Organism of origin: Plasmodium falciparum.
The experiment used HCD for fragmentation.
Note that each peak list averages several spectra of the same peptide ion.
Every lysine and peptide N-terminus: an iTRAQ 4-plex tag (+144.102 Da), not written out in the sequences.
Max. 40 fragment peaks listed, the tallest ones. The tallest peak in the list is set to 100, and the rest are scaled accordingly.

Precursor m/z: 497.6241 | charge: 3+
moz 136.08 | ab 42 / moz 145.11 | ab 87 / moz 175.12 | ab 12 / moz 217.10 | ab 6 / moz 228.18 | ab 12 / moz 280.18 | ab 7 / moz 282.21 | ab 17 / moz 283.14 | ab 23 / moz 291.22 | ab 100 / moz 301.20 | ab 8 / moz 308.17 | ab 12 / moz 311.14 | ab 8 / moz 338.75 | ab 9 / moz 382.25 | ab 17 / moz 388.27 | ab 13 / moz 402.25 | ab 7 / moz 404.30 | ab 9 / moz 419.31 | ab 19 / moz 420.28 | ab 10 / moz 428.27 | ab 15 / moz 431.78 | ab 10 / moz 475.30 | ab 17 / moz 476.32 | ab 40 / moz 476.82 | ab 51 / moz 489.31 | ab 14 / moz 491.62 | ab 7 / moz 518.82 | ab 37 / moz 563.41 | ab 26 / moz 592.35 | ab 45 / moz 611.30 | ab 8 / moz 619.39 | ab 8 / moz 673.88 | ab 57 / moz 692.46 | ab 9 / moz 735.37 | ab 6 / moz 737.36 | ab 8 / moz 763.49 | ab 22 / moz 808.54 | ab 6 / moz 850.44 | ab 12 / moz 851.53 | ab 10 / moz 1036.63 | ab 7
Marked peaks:
291.22  y1 +K
563.41  y2 +K
282.21  y2 2+
692.46  y3 +E
763.49  y4 +A
382.25  y4 2+
431.78  y5 2+ +V
475.30  y6 2+ +S
1036.63  y7 +S
518.82  y7 2+
592.35  y8 2+ +F
308.17  b1 +Y
611.30  b4-H2O
280.18  a1
491.62  p-H2O 3+
402.25  int(EK)
136.08  immonium Y
145.11  whole tag
ID: YFSSVAEKK, probability 99%
Modifications: only the fixed ones; Molecular formula: C61[13C]9H111N14[15N]3O18; Share of listed intensity explained: 57%